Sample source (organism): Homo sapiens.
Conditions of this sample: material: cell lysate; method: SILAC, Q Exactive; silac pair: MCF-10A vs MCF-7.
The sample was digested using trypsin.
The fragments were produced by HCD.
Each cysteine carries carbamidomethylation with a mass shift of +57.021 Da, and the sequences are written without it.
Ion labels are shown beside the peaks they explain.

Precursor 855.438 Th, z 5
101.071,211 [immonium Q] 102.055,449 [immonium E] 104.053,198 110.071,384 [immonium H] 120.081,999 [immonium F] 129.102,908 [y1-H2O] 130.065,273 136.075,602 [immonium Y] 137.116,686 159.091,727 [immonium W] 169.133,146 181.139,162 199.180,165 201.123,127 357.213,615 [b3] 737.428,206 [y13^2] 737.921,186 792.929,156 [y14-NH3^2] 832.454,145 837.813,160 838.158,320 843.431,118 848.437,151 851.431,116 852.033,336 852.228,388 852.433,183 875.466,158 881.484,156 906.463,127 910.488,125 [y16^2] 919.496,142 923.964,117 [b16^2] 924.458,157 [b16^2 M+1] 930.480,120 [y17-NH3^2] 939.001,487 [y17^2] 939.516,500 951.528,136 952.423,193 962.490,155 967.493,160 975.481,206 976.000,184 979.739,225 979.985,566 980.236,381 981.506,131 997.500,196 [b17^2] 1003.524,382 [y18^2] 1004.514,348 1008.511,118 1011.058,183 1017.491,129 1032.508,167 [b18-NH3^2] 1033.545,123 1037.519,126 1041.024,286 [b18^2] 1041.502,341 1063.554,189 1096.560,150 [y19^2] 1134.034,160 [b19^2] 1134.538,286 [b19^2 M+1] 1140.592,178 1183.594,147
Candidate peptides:
- KLDPGSEETQTLVREYFSWEGAFQHVGKAFNQGKIFK isolated at M+1 - 60%
- something else - 40%
Measured neutral mass: 4272.154 Da (M+1 peak)